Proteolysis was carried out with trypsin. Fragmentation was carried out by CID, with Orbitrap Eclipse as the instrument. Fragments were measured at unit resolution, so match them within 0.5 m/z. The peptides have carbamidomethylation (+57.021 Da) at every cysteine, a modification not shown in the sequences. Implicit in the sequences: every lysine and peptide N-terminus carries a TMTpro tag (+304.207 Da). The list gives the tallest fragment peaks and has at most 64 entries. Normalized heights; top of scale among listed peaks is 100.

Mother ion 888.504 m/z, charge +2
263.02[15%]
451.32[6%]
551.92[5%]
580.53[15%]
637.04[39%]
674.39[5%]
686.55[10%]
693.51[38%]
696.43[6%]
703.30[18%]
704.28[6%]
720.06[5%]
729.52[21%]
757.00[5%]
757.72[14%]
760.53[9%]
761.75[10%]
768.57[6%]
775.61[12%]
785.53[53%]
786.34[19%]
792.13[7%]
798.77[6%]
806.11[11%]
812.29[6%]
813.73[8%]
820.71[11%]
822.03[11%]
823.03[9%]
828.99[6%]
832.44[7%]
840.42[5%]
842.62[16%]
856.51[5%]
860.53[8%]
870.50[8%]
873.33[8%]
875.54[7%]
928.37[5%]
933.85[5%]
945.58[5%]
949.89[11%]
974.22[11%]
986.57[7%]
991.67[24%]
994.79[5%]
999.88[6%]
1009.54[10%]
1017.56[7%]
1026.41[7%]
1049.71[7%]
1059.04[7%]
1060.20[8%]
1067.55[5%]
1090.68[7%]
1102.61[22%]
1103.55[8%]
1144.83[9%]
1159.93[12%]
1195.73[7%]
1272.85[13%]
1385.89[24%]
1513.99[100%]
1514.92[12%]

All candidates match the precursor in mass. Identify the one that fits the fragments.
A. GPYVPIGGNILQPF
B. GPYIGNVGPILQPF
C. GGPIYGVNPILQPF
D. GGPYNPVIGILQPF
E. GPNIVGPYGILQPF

E

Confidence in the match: near certain, 99%
Identified fragments:
- y6, 674.39
- y9 +GPY, 991.67
- y10 +V, 1090.68
- b4, 686.55
- b5 +V, 785.53
- b6 +G, 842.62
- b8 +PY, 1102.61
- b10 +GI, 1272.85
- b11 +L, 1385.89
- b12 +Q, 1513.99
- b5-NH3, 768.57
- b5 isotope, 786.34
- b8 isotope, 1103.55
- b12 isotope, 1514.92